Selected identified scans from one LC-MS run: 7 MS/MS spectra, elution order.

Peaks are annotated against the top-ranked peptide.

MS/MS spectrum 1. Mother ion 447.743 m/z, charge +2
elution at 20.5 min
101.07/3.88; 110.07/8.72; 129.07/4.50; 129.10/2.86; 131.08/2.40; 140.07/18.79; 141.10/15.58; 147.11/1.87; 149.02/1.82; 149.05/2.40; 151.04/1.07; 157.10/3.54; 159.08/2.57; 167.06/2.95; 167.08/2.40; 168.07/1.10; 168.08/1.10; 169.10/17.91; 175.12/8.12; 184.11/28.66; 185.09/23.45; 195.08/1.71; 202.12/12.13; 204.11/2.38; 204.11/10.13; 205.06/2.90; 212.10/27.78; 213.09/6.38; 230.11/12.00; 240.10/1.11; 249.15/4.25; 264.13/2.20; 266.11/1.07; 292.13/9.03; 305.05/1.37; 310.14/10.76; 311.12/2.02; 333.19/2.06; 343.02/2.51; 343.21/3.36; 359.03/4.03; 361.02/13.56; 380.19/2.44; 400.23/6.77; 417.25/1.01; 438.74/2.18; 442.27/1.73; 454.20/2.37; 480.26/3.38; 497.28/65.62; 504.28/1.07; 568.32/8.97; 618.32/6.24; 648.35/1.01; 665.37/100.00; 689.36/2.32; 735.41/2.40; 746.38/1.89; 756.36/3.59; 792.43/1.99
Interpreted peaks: {"a1": 101.07, "int. PA-CO": 141.10, "int. PA": 169.10, "y1": 175.12, "a2": 202.12, "b2-H2O": 212.10, "b2-NH3": 213.09, "b2": 230.11, "y5(2+)": 249.15, "b3-NH3": 310.14, "y7(2+)": 333.19, "y3": 343.21, "b4-H2O": 380.19, "y4": 400.23, "parent-H2O(2+)": 438.74, "y5-NH3": 480.26, "y5": 497.28, "y6": 568.32, "y7-NH3": 648.35, "y7": 665.37}
Likeliest peptide: QTPAPGPAR [0.99]
Source protein: CCAAT/enhancer-binding protein delta (CEBPD, P49716)
Position in protein: 170-178
Protein's organism: Homo sapiens

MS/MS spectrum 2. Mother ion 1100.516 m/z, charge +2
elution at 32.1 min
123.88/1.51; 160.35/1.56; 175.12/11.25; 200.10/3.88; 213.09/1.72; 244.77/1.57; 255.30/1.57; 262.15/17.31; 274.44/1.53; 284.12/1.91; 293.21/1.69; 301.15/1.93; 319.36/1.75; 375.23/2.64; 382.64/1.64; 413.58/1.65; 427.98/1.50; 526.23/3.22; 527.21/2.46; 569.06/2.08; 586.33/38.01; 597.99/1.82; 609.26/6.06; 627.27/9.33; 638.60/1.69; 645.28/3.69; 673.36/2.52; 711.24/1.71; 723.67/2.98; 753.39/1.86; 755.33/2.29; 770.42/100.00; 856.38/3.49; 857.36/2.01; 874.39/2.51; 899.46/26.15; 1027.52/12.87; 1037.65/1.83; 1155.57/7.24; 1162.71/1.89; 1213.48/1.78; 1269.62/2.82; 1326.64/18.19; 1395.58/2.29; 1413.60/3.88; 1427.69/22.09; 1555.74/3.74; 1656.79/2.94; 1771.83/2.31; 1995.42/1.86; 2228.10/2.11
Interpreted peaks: {"y1": 175.12, "int. AQ": 200.10, "b2-H2O": 213.09, "y2": 262.15, "b3-H2O": 284.12, "int. TAQ": 301.15, "y3": 375.23, "b5-H2O": 526.23, "b5-NH3": 527.21, "y5": 586.33, "b6-H2O": 627.27, "b6": 645.28, "y6": 673.36, "y7-NH3": 753.39, "b7-H2O": 755.33, "y7": 770.42, "b8-H2O": 856.38, "b8-NH3": 857.36, "b8": 874.39, "y8": 899.46, "y9": 1027.52, "y10": 1155.57, "y11": 1269.62, "y12": 1326.64, "b13-NH3": 1413.60, "y13": 1427.69, "y14": 1555.74, "y15": 1656.79}
Likeliest peptide: ETAQNTQTGNQQEPSPNLSR [0.99]
Source protein: Structure-specific endonuclease subunit SLX4 (SLX4, Q8IY92)
Position in protein: 155-174
Protein's organism: Homo sapiens

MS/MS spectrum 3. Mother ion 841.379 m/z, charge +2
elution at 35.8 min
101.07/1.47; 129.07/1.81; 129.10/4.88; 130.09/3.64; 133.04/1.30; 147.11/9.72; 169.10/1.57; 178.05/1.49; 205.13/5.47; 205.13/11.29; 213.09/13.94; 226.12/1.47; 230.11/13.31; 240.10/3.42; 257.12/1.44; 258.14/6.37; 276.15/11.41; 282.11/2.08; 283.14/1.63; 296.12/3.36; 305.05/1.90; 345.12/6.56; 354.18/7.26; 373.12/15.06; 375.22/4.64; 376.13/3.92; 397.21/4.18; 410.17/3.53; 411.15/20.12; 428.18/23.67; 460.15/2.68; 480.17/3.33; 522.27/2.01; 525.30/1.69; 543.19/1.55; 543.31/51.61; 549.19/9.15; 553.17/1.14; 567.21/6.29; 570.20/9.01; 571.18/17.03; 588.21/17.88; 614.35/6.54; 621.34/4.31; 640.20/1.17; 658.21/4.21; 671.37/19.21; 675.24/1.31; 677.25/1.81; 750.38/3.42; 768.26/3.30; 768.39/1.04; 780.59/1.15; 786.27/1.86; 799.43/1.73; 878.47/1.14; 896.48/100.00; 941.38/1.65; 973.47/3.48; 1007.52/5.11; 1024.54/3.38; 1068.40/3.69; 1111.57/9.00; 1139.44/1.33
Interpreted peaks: {"imm(Q)": 101.07, "int. GA": 129.07, "y1-H2O": 129.10, "y1-NH3": 130.09, "imm(C(cam))": 133.04, "y1": 147.11, "int. AP": 169.10, "int. PD": 213.09, "int. QP": 226.12, "int. QGA": 257.12, "y2-H2O": 258.14, "y2": 276.15, "int. PQG": 283.14, "b3": 296.12, "int. QPQ": 354.18, "int. PDC(cam)": 373.12, "y3": 375.22, "int. C(cam)SQ": 376.13, "int. PAVE": 397.21, "b4": 411.15, "int. SPDC(cam)": 460.15, "int. PQGAPA": 522.27, "y5-H2O": 525.30, "a5": 543.19, "y5": 543.31, "b5-H2O": 553.17, "b5": 571.18, "int. PDC(cam)SQ": 588.21, "y6": 614.35, "b6-H2O": 640.20, "b6": 658.21, "y7": 671.37, "b7-H2O": 768.26, "b7": 786.27, "y8": 799.43, "y9-H2O": 878.47, "y9": 896.48, "y10-NH3": 1007.52, "y10": 1024.54, "b10": 1068.40, "y11": 1111.57, "b11": 1139.44}
Likeliest peptide: (pyro)-QSPDC(cam)SQPQGAPAVEK [0.99]
Source protein: Zinc finger protein 445 (ZNF445, P59923)
Position in protein: 664-679
Protein's organism: Homo sapiens

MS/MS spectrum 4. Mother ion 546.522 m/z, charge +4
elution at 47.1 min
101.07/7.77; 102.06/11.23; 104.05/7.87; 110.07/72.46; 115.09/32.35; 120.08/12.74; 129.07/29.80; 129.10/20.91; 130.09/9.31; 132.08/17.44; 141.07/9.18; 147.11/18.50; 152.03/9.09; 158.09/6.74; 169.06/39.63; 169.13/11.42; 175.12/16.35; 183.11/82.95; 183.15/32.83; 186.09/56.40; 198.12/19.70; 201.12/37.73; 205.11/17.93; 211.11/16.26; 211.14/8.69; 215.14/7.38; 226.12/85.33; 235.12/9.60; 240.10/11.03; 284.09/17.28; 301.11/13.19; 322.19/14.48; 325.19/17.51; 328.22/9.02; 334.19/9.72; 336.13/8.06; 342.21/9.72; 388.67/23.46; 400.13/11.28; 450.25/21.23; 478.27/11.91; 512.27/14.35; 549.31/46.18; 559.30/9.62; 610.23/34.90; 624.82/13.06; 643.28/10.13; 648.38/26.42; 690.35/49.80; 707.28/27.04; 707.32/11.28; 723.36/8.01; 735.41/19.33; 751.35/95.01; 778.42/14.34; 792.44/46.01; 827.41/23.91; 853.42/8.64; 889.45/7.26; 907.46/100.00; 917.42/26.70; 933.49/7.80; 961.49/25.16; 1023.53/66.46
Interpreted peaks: {"imm(Q)": 101.07, "a1": 102.06, "imm(M)": 104.05, "imm(H)": 110.07, "y1-H2O": 129.10, "y1-NH3": 130.09, "y1": 147.11, "a2": 201.12, "b2-H2O": 211.11, "int. QPV": 325.19, "int. PVH": 334.19, "int. DM(ox)H": 400.13, "y4": 478.27, "y9(2+)": 512.27, "int. PQPVH": 559.30, "b5-H2O": 610.23, "y11(2+)": 624.82, "y6": 690.35, "b6-H2O": 707.28, "y14(2+)": 778.42, "y7": 827.41, "b8-H2O": 917.42, "y9": 1023.53}
Likeliest peptide: EVDM(ox)HPPLPQPVHPDVTMK [0.90]
Source protein: E3 SUMO-protein ligase PIAS3 (PIAS3, Q9Y6X2)
Position in protein: 112-130
Protein's organism: Homo sapiens

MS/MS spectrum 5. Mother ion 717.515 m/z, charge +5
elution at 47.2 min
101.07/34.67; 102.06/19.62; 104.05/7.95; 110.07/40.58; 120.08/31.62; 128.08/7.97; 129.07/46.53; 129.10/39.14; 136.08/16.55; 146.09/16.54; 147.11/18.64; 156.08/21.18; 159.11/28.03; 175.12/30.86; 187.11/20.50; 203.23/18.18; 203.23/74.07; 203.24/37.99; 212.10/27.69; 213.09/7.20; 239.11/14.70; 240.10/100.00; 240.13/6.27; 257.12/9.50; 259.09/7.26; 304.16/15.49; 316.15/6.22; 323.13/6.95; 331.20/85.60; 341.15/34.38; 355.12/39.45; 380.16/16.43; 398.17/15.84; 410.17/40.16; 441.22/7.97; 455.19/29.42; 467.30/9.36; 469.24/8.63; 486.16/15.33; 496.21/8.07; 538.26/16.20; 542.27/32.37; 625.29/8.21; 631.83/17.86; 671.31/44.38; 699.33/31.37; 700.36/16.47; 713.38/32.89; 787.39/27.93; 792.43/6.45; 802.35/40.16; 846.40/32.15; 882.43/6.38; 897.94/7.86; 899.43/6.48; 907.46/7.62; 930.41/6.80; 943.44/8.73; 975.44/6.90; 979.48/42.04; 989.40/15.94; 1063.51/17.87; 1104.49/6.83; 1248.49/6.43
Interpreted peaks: {"a1": 101.07, "imm(E)": 102.06, "imm(M)": 104.05, "imm(H)": 110.07, "y1": 175.12, "b2-H2O": 239.11, "b2-NH3": 240.10, "b2": 257.12, "y2": 304.16, "b3-NH3": 355.12, "y3": 441.22, "b4-NH3": 486.16, "y4": 542.27, "y5": 671.31, "y6": 802.35, "y7": 930.41}
Likeliest peptide: QQDMISHDELM(ox)VHEETVKNDEEQMETHER [0.85]; else QQDM(ox)ISHDELMVHEETVKNDEEQMETHER [0.05]
Source protein: Zinc finger protein 148 (ZNF148, Q9UQR1)
Position in protein: 71-99
Protein's organism: Homo sapiens

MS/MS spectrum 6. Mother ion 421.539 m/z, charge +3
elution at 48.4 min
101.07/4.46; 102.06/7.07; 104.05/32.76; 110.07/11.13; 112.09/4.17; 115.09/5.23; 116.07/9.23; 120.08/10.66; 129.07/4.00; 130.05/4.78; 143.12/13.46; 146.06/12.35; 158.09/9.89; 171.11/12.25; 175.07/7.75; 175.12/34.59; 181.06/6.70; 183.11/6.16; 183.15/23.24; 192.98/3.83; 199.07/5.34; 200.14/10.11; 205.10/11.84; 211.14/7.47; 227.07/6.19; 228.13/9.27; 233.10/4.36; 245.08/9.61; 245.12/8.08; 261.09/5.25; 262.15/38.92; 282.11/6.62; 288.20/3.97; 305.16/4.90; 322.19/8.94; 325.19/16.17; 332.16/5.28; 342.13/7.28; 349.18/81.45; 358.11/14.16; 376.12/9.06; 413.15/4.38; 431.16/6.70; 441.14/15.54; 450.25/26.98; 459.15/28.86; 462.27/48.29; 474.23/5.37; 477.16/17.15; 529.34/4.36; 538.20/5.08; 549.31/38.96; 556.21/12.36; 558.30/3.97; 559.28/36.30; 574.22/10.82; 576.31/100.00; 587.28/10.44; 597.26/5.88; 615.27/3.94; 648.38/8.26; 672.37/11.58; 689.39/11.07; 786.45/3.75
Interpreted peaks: {"a1": 102.06, "imm(M)": 104.05, "imm(R-NH3)": 112.09, "y1-NH3": 158.09, "int. SS": 175.07, "y1": 175.12, "int. PL-CO": 183.15, "int. LN-CO": 200.14, "int. PL": 211.14, "b2-H2O": 227.07, "int. LN": 228.13, "int. MT": 233.10, "b2": 245.08, "y2-NH3": 245.12, "y2": 262.15, "int. PLN": 325.19, "y3-NH3": 332.16, "y3": 349.18, "b3-H2O": 358.11, "b3": 376.12, "b4-H2O": 459.15, "y4": 462.27, "b4": 477.16, "b5-H2O": 556.21, "y5-H2O": 558.30, "y5-NH3": 559.28, "b5": 574.22, "y5": 576.31, "y6-NH3": 672.37, "y6": 689.39, "y7": 786.45}
Likeliest peptide: EDMTPLNLSSR [0.99]
Source protein: Protein Wiz (WIZ, O95785)
Position in protein: 1210-1220
Protein's organism: Homo sapiens

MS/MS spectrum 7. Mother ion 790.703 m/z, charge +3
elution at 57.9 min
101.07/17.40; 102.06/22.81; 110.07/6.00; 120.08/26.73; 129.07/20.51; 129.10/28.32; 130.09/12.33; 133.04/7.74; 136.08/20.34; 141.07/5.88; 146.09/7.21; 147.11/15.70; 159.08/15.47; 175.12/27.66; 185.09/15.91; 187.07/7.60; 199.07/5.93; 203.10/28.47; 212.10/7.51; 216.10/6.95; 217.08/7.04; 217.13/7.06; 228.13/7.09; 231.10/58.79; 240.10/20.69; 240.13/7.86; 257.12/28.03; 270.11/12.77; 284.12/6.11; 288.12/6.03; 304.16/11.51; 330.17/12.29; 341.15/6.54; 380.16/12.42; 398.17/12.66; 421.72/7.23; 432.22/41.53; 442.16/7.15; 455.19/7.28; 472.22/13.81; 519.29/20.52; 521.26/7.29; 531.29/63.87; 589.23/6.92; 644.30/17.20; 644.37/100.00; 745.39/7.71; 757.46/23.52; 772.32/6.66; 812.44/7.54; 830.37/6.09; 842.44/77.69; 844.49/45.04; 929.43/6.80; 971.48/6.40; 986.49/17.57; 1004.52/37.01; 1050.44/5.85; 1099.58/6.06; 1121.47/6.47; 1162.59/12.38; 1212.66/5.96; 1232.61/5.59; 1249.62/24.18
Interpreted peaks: {"imm(Q)": 101.07, "a1": 102.06, "imm(F)": 120.08, "imm(C(cam))": 133.04, "int. SA-H2O": 141.07, "int. SA": 159.08, "y1": 175.12, "int. AN(deam)": 187.07, "b2-H2O": 199.07, "int. ET-CO": 203.10, "int. TN": 216.10, "b2": 217.08, "int. VQ": 228.13, "int. ET": 231.10, "b3-H2O": 270.11, "b3": 288.12, "y2": 304.16, "y3": 432.22, "b5-H2O": 442.16, "y4": 531.29, "b6-H2O": 589.23, "y5": 644.37, "y6": 757.46, "y7": 844.49, "y8": 1004.52, "b10": 1050.44, "b11": 1121.47, "y10": 1162.59, "y11": 1249.62}
Likeliest peptide: ESAN(deam)GFETNVASGTC(cam)SIIVQER [0.95]
Source protein: AT-rich interactive domain-containing protein 4A (ARID4A, P29374)
Position in protein: 1044-1065
Protein's organism: Homo sapiens

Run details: The sample analysed here came from Homo sapiens. Sample conditions: strain: U2OS; material: cells; method: Q Exactive HF; fraction: F1. Protease used: trypsin. These are HCD spectra.